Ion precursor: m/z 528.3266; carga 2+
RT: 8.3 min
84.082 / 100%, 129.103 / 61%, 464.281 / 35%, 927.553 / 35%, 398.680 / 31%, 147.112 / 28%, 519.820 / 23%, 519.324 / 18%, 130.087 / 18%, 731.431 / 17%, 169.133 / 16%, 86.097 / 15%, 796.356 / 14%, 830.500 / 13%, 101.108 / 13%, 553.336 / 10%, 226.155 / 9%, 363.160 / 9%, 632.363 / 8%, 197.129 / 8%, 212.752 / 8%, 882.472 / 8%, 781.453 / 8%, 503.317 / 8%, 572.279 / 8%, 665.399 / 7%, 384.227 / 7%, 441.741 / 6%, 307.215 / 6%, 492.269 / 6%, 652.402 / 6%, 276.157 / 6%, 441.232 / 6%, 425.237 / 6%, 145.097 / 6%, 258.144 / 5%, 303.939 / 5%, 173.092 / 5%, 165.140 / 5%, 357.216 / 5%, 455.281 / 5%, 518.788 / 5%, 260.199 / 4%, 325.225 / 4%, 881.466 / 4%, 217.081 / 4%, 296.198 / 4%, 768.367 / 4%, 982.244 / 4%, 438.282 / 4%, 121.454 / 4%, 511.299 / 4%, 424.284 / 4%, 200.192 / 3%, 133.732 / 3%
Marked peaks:
147.112  y1 +K
276.157  y2 +E
503.317  y4 +KV
632.363  y5 +E
731.431  y6 +V
830.500  y7 +V
927.553  y8 +P
464.281  y8++
226.155  b2 +KP
325.225  b3 +V
553.336  b5 +VE
455.281  b8++ +KVE
129.103  y1-H2O
130.087  y1-NH3
258.144  y2-H2O
357.216  y3-H2O
307.215  b3-H2O
101.108  a1
519.324  precursor-H2O++
519.820  precursor-NH3++
169.133  int(PV-CO)
197.129  int(PV)
296.198  int(PVV)
425.237  int(PVVE)
652.402  int(PVVEKV)
84.082  Imm-K-NH3
Likeliest peptide: KPVVEKVEK - high, 99%
Modified residues: none
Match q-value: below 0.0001
From protein: Titin (Ttn, A2ASS6)
Species: Mus musculus
Observed mass: 1054.639 Da
Order taken from the database: K6-V7

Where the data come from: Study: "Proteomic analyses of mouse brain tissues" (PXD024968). Species sampled: Mus musculus. Enzymatic digestion was performed using trypsin. Fragmentation was carried out by HCD, with Q Exactive HF as the instrument.